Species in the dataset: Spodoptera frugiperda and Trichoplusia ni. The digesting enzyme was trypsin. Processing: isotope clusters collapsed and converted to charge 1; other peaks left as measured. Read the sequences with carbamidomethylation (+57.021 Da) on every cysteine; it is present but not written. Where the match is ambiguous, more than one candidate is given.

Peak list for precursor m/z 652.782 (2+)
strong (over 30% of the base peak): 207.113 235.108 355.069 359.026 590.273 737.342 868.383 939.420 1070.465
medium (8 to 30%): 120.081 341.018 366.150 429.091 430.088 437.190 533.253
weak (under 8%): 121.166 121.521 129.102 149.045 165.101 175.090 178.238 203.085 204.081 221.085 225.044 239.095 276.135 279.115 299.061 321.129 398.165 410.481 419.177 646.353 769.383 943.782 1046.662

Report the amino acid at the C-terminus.
R, arginine.

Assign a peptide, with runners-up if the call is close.
SFMAMFGPCTR 99%

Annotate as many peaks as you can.
120.081 [F immonium], 175.090 [int MA-CO], 203.085 [int MA], 207.113 [a2], 235.108 [b2], 279.115 [int FM], 366.150 [b3], 419.177 [b4-H2O], 437.190 [b4], 533.253 [y4], 590.273 [y5], 737.342 [y6], 868.383 [y7], 939.420 [y8], 1070.465 [y9]

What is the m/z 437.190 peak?
Ion b4 is the peak at m/z 437.190: the first 4 residues (SFMA), charge 1+.

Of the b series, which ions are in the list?
b2, b3 and b4.